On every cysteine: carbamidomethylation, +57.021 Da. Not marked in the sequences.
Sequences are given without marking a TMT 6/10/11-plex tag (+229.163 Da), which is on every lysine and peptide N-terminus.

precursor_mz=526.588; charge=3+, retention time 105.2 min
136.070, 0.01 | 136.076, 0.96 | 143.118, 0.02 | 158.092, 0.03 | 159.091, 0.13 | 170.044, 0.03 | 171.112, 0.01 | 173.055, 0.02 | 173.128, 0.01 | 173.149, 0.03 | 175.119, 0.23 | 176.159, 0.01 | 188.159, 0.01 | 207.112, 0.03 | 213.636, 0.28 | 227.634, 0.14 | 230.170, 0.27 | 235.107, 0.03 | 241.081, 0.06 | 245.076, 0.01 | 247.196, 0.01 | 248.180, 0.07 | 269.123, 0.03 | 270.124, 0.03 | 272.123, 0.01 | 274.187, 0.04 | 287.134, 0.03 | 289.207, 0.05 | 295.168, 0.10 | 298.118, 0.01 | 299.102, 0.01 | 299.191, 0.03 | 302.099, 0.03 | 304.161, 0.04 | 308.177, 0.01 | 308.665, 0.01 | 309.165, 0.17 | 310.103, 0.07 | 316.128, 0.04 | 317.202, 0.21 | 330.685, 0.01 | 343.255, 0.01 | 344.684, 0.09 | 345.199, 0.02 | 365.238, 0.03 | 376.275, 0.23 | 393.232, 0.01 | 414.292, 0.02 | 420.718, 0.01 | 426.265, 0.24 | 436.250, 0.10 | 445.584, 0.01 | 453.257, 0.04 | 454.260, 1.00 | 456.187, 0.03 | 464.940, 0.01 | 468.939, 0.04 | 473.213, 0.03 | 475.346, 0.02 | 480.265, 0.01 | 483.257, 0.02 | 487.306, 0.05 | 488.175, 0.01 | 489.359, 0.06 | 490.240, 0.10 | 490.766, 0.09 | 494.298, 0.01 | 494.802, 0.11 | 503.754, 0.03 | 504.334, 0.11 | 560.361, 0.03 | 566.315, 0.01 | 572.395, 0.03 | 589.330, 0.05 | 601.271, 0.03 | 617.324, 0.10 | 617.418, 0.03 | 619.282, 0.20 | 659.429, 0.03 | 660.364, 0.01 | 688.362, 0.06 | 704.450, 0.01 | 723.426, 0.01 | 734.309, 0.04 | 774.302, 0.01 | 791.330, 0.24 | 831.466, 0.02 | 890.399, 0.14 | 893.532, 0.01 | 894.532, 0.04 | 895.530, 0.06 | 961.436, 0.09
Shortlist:
1) SHYAVGDEWER (firm, 99%)
Mods: only the fixed ones
Molecular formula: C67[13C]4H101N18[15N]O22
Monoisotopic mass: 1576.7473 Da
Matched intensity: 70%
Bonds covered: 10 of 10
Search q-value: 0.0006
Termini: one end was not made by the enzyme
Stretches of unproven order: none
Fragment matches:
mz,ion
136.08,Y immonium
143.12,internal AV-CO
158.09,y1-NH3
159.09,W immonium
171.11,internal AV
173.06,internal GD
175.12,y1
207.11,internal YA-CO
227.63,b2++
230.17,whole tag
235.11,internal YA
245.08,internal DE
272.12,internal VGD
287.13,y2-NH3
289.21,a1
298.12,internal EW-H2O
302.10,internal GDE
304.16,y2
309.17,b3++
316.13,internal EW
317.20,b1
344.68,b4++
426.27,a2
436.25,b2-H2O
454.26,b2
473.21,y3-NH3
488.18,internal GDEW
490.24,y3
589.33,a3
601.27,y4-H2O
617.32,b3
619.28,y4
660.36,a4
688.36,b4
734.31,y5
774.30,y6-NH3
791.33,y6
890.40,y7
961.44,y8

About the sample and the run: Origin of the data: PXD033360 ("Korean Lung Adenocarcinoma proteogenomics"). The material is from Homo sapiens. Experimental condition: material: lung tissue; clinical group: never-smoker lung adenocarcinoma without EGFR or ALK alteration; extract: tryptic peptides, high-pH reversed-phase fraction, global proteome; fraction: 16. The proteins had been digested by trypsin. The mass spectrometer used was Q Exactive, with HCD as the fragmentation method.